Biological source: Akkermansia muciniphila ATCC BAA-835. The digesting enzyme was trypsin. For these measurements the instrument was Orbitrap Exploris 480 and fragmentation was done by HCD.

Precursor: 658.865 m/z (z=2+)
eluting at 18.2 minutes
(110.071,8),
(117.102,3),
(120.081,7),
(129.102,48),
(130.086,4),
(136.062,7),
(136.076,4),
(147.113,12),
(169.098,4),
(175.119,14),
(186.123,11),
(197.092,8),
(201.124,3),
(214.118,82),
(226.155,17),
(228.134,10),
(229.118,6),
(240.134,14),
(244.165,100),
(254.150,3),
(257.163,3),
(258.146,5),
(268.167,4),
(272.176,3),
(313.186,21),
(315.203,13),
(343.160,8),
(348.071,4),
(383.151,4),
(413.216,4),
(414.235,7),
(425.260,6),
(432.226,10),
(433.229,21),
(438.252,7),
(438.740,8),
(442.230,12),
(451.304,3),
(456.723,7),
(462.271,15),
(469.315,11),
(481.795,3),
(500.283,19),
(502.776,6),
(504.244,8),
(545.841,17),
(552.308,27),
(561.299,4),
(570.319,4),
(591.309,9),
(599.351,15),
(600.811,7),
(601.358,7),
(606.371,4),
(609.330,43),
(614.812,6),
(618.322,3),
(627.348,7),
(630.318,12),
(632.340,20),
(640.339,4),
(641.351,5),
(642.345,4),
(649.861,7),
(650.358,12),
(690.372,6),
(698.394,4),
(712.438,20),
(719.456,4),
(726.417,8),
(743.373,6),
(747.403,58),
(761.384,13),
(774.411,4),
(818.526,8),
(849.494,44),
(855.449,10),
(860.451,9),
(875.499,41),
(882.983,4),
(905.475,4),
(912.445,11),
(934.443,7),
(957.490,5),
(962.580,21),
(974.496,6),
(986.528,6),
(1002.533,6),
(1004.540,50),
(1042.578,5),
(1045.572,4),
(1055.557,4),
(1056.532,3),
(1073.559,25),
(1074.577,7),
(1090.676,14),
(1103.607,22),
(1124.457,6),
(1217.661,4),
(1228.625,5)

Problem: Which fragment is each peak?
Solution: 120.081 = Imm-F, 129.102 = y1-H2O, 130.086 = y1-NH3, 147.113 = y1, 169.098 = internal AP, 186.123 = a2, 197.092 = b2-NH3, 201.124 = internal VE-CO, 214.118 = b2, 226.155 = y2-H2O, 229.118 = internal VE, 240.134 = internal EK-H2O, 244.165 = y2, 258.146 = internal EK, 313.186 = b3, 315.203 = y3, 343.160 = internal NVE, 414.235 = a4, 438.252 = y8++, 442.230 = b4, 462.271 = y4, 502.776 = y9++, 552.308 = y10++, 570.319 = b5, 591.309 = y5, 599.351 = a6, 600.811 = y11-NH3++, 609.330 = y11++, 627.348 = b6, 649.861 = precursor-H2O++, 726.417 = b7, 747.403 = y7, 855.449 = b8, 875.499 = y8, 986.528 = y9-H2O, 1002.533 = b9, 1004.540 = y9, 1045.572 = a10, 1055.557 = b10-H2O, 1056.532 = b10-NH3, 1073.559 = b10, 1103.607 = y10, 1217.661 = y11

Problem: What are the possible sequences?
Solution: VNVEKGVEFAPK
ID confidence: almost certain, 99%
Competing matches: nothing close

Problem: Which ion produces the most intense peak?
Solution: mz=244.165; ion=y2; description=the last 2 residues (PK), charge 1+

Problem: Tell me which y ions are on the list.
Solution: y1, y2, y3, y4, y5, y7, y8, y9, y10 and y11.

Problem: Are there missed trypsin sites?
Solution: The missed-cleavage count is 1, with no cut after K5.

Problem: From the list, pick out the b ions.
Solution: b2, b3, b4, b5, b6, b7, b8, b9 and b10.